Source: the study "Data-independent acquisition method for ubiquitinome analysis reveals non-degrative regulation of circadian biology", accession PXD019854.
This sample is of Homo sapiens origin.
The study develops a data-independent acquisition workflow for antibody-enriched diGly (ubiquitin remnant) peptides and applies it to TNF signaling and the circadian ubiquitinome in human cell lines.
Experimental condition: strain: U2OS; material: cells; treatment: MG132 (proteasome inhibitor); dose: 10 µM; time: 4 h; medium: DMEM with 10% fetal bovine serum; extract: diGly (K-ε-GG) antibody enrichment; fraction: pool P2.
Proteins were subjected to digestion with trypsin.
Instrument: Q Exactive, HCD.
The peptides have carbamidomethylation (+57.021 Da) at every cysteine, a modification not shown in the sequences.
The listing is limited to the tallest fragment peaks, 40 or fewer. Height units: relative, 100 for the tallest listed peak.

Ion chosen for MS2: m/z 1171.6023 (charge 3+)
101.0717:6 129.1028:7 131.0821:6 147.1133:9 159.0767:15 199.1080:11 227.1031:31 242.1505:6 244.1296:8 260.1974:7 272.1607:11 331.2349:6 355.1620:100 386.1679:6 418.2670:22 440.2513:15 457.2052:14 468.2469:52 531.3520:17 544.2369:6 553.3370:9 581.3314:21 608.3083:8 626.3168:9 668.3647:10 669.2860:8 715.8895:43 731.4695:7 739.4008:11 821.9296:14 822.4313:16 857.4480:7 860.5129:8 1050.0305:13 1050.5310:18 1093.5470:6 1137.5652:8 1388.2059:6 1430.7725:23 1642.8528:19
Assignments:
y1 +K 147.11
y2 +L 260.20
y3 +A 331.23
y4 +S 418.27
y5 +L 531.35
y7 +TV 731.47
y8 +E 860.51
y12 1430.77
y12^2 715.89
y14 +PD 1642.85
y14^2 821.93
y15^2 +A 857.45
y19^2 1050.03
y20^2 +S 1093.55
b2 +SA 159.08
b3 +I 272.16
b6 +PEQ 626.32
b7 +I 739.40
y1-H2O 129.10
b6-H2O 608.31
a2 131.08
int. PE-CO 199.11
int. PE 227.10
int. QI 242.15
int. PEQ 355.16
int. PSSN 386.17
int. PSSNA 457.21
int. IPEQ 468.25
int. PEQII 581.33
int. PEQIIS 668.36
Q immonium 101.07
y14^2+i 822.43
y19^2+i 1050.53
Ranked matches:
1) SAIPEQIISSTLSSPSSNAPDPCAK[+114.0429]ETVLSALK, probability 0.99
Modified residues: a diglycine remnant of ubiquitin on K25
Chemical formula: C149H250N40O55S
Calculated mass: 3511.7716 Da
Error: +3.8 ppm
Cleavages seen: 16 of 32
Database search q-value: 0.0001
Observed mass: 3511.785 Da